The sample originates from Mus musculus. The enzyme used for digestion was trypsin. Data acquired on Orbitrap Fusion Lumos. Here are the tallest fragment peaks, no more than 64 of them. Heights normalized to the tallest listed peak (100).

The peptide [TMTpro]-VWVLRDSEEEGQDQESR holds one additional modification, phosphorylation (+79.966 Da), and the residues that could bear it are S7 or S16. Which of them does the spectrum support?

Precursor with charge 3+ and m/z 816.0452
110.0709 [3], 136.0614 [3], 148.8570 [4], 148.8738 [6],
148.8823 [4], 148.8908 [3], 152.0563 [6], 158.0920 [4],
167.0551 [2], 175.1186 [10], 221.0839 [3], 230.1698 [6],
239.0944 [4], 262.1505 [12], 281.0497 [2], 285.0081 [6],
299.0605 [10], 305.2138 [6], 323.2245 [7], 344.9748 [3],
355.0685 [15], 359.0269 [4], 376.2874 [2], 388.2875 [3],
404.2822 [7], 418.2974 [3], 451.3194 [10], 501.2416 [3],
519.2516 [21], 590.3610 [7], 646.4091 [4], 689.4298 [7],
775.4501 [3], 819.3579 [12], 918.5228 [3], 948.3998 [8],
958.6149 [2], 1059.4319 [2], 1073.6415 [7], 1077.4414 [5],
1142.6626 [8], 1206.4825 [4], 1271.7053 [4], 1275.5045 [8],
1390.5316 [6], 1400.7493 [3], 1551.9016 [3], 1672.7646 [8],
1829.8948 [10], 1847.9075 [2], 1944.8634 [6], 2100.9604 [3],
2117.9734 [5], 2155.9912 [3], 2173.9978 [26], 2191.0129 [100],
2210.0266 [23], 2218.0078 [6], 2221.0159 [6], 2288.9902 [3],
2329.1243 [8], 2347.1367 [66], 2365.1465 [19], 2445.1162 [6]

There is a fit between y2 at 262.1505, y4 at 519.2516 and y7 at 819.3579 and S7, and none between y2 at 262.1505, y4 at 519.2516 and y7 at 819.3579 and S16. It is on S7, making the peptide [TMTpro]-VWVLRDS[Phospho]EEEGQDQESR.

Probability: 99%
Explained peaks:
  175.1186 y1
  262.1505 y2
  519.2516 y4
  819.3579 y7
  948.3998 y8
  1077.4414 y9
  1206.4825 y10
  404.2822 b1
  590.3610 b2
  689.4298 b3
  958.6149 b5
  1073.6415 b6
  158.0920 y1-NH3
  501.2416 y4-H2O
  1059.4319 y9-H2O
  1275.5045 y11-H3PO4
  1390.5316 y12-H3PO4
  1944.8634 y16-H3PO4
  1142.6626 b7-H3PO4
  1271.7053 b8-H3PO4
  1400.7493 b9-H3PO4
  1829.8948 b13-H3PO4
  376.2874 a1
  305.2138 cleaved tag